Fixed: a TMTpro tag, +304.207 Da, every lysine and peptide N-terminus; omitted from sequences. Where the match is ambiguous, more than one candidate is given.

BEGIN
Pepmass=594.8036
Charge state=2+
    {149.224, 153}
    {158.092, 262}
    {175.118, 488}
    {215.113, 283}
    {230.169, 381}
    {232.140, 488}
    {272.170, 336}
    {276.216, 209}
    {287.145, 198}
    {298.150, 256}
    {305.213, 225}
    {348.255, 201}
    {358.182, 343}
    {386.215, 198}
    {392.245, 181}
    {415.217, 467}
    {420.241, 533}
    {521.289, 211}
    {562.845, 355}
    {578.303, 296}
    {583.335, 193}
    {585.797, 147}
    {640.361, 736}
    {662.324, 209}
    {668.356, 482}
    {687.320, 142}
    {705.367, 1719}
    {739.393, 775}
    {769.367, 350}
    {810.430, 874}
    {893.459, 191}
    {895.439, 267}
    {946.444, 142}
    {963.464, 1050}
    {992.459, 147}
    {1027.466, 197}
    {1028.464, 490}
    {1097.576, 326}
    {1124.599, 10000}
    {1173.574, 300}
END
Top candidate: DTFAAM[+15.9949]GR [firm, 99%]
Modifications: oxidation on M6; Molecular formula: C44[13C]7H82N12[15N]2O16S; Calculated monoisotopic mass: 1187.5929 Da; Intensity explained: 32%; Backbone bonds with an ion: 7 of 7; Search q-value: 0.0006; Precursor neutral mass: 1187.593 Da; Residues the ladder does not order: none
Peak identities: y(7)-CH4SO 705.367, b(5) 810.430, b(4) 739.393, a(3) 640.361, b(1) 420.241, y(1) 175.118, y(2) 232.140, b(3) 668.356, y(7) 769.367, y(2)-NH3 215.113, y(1)-NH3 158.092, whole tag 305.213, b(2) 521.289, y(4)-CH4SO 386.215, a(1) 392.245, p-H2O(2+) 585.797

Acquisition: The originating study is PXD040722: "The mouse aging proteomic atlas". The biological material was derived from Mus musculus. Sample conditions: strain: C57BL/6J; genotype: wild type; mixed in run: ages 6, 15, 24 and 30 months. Digested with trypsin. Instrument used: Orbitrap Fusion Lumos.